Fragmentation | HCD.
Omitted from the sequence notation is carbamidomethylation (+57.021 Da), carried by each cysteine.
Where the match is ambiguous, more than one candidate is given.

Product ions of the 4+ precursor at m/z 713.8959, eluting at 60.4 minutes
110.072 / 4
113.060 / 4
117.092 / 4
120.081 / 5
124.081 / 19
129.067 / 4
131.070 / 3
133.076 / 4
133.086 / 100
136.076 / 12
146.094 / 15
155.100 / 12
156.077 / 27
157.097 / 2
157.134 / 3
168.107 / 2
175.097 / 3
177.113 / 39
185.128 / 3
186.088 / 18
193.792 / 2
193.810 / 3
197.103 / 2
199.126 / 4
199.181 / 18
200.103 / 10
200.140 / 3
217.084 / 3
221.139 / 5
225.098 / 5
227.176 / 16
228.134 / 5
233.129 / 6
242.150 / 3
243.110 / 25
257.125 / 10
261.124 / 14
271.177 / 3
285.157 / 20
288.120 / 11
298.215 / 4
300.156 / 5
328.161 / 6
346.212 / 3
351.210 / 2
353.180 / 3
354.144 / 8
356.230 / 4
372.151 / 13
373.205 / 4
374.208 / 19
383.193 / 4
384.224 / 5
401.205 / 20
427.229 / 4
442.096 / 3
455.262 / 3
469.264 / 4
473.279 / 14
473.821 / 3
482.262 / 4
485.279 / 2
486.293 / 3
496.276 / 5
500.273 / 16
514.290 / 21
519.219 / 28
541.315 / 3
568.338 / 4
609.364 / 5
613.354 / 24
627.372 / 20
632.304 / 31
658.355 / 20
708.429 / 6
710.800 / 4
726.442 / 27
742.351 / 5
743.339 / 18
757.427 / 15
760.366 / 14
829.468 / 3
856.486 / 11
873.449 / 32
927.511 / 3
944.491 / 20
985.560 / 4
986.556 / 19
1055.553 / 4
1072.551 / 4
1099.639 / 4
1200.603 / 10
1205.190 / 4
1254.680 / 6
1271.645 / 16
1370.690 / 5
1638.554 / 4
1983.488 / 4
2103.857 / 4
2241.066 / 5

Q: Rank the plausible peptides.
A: ILTDALVPYLVGQVVAGAQALQLFESH
Match probability: 99%

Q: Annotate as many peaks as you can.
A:
y1 +H 156.077
y2 +S 243.110
y3 +E 372.151
y4 +F 519.219
y5 +L 632.304
y6 +Q 760.366
y7 +L 873.449
y8 +A 944.491
y9 +Q 1072.551
y11 +GA 1200.603
y12 +A 1271.645
y13 +V 1370.690
b2 +IL 227.176
b5 +TDA 514.290
b6 +L 627.372
b7 +V 726.442
b9 +PY 986.556
b10 +L 1099.639
y2-H2O 225.098
y3-H2O 354.144
y6-H2O 742.351
y6-NH3 743.339
y20-NH3++ 1055.553
y24-NH3++ 1254.680
b5-H2O 496.276
b6-H2O 609.364
b7-H2O 708.429
a2 199.181
a5 486.293
internal AG 129.067
internal VG 157.097
internal AL-CO 157.134
internal AL 185.128
internal GQ 186.088
internal AQ 200.103
internal QV-CO 200.140
internal TD 217.084
internal QV 228.134
internal PY-CO 233.129
internal LQ 242.150
internal GAQ 257.125
internal PY 261.124
internal VGQ 285.157
internal TDA 288.120
internal DAL 300.156
internal AGAQ 328.161
internal PYL 374.208
internal VGQV 384.224
internal LTDA 401.205
internal LVPY 473.279
internal PYLVGQ 658.355
Imm-H 110.072
Imm-F 120.081
Imm-Y 136.076

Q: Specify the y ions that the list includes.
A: y1, y2, y3, y4, y5, y6, y7, y8, y9, y11, y12 and y13.